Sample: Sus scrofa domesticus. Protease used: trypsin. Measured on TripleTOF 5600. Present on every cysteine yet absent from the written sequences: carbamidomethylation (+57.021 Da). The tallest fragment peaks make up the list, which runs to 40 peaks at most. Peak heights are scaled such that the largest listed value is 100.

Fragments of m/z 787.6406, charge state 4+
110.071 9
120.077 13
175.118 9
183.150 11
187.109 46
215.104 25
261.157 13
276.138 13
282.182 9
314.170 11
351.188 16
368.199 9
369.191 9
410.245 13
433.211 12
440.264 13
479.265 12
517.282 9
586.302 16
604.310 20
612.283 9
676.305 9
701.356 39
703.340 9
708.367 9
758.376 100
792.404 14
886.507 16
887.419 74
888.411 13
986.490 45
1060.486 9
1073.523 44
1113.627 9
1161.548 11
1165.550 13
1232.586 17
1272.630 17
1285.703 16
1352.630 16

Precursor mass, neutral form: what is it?
3146.533 Da, from (m/z − 1.00728) × 4.

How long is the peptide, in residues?
29 residues long.

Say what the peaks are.
  175.118 y1
  517.282 y4
  604.310 y5
  701.356 y6
  351.188 y6^2
  758.376 y7
  887.419 y8
  986.490 y9
  1073.523 y10
  1272.630 y12
  792.404 y15^2
  215.104 b2
  314.170 b3
  1161.548 b10
  1232.586 b11
  586.302 y5-18
  187.109 a2
  282.182 int PLA
  110.071 immonium H

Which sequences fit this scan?
1. DVVFDYLHATAFQGTPLAQSVEGPSENVR - 0.99

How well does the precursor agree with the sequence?
The calculated m/z equals 787.6400; accordingly, the error equals +0.8 ppm.

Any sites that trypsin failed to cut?
No site was missed.

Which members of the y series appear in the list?
y1, y4, y5, y6, y7, y8, y9, y10, y12 and y15.

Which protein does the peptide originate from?
Cytochrome b-c1 complex subunit 1, mitochondrial (UQCRC1, A0A4X1T0P2), residues 189 to 217.